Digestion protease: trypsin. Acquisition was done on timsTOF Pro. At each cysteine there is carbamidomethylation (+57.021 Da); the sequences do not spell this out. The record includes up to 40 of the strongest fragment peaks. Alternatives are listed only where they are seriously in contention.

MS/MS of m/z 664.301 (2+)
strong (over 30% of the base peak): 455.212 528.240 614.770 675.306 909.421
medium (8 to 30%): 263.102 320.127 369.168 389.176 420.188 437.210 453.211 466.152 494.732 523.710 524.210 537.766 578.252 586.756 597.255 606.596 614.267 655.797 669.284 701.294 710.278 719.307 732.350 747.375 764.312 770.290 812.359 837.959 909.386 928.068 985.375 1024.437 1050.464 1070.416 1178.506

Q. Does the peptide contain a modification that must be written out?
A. No modification to report.

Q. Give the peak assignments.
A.
y4 528.240
y5 +F 675.306
y6 +H 812.359
y7 +P 909.421
y7^2 455.212
y8 +D 1024.437
y10^2 +GF 614.770
b9 1050.464
precursor-NH3^2 655.797

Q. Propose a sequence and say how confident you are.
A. VGFDPHFSYMK
Confidence: 0.99

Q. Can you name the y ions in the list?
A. y4, y5, y6, y7, y8 and y10.